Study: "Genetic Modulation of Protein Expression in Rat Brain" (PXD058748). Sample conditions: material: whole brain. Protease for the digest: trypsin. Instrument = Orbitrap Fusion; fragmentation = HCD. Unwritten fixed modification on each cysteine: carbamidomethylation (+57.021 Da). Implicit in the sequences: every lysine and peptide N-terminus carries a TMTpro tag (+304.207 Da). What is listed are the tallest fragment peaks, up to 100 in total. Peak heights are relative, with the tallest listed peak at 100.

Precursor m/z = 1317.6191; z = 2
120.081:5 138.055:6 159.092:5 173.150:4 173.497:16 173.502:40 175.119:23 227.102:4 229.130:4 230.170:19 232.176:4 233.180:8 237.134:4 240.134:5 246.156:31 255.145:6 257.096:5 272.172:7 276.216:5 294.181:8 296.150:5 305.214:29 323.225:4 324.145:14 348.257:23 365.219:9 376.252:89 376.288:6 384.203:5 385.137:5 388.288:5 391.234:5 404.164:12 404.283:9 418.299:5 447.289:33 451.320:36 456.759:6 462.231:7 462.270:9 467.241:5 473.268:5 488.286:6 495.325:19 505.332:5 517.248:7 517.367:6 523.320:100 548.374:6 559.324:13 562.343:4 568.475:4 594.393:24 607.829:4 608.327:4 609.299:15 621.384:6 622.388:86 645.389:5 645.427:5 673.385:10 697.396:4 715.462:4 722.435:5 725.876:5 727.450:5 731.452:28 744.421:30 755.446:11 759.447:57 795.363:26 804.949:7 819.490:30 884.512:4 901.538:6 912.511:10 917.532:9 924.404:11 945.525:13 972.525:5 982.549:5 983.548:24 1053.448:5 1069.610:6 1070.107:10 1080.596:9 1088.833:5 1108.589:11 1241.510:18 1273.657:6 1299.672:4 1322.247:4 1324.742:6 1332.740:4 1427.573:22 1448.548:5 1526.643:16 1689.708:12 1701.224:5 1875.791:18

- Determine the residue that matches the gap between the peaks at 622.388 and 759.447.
  That is a gap of 137.059, so it matches histidine (H) (residue mass 137.059).

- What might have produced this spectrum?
  AFVHWYVGEGMEEGEFSEAR
Confidence: 0.99
Close rivals: nothing close

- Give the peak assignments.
  120.081	immonium F
159.092	immonium W
175.119	y1
229.130	y2-NH3
237.134	internal VH
246.156	y2
296.150	internal HW-CO
305.214	cleaved tag
324.145	internal HW
348.257	a1
376.252	b1
384.203	internal FVH
462.231	y4
495.325	a2
523.320	b2
594.393	a3
609.299	y5
622.388	b3
725.876	b10^2+
731.452	a4
759.447	b4
795.363	y7
917.532	a5
924.404	y8
945.525	b5
1053.448	y9
1080.596	a6
1108.589	b6
1241.510	y11
1427.573	y13
1526.643	y14
1689.708	y15
1875.791	y16